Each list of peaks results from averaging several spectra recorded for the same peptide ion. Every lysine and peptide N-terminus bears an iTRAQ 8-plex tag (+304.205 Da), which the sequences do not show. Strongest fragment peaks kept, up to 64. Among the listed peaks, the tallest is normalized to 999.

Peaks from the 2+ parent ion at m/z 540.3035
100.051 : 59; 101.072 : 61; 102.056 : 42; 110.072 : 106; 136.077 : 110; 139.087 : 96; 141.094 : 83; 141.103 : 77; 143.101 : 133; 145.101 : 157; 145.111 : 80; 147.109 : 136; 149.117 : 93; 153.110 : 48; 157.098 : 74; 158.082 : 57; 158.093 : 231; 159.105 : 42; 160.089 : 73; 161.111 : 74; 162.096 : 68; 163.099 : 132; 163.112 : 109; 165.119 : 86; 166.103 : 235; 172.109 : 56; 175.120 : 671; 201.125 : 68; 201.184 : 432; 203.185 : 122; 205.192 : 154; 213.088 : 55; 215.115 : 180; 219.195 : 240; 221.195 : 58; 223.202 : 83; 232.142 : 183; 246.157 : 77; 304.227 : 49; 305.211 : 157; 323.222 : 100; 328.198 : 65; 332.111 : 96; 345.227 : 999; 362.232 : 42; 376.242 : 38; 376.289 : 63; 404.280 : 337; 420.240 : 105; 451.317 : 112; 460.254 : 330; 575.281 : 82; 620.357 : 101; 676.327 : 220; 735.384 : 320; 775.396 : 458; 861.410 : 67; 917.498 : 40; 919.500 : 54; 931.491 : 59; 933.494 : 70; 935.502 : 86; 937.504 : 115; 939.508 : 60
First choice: VTDDIGR
Assignment confidence: secure
Molecular formula: C38[13C]7H78N13[15N]O16; Monoisotopic mass: 1078.5925 Da; Matched intensity: 45%; From protein: Leucine--tRNA ligase (leuS, P07813); Location: 712-718; Taxon: Escherichia coli; Stretches of unproven order: none
Identified fragments:
* 345.227 = y3
* 175.120 = y1
* 404.280 = b1
* 460.254 = y4
* 735.384 = b4
* 158.093 = y1-NH3
* 676.327 = y6
* 232.142 = y2
* 215.115 = y2-NH3
* 305.211 = intact tag
* 620.357 = b3
* 332.111 = internal-TDD
* 575.281 = y5
* 328.198 = y3-NH3
* 376.289 = a1

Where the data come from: Sampled organism(s): Escherichia coli. Fragmentation: HCD.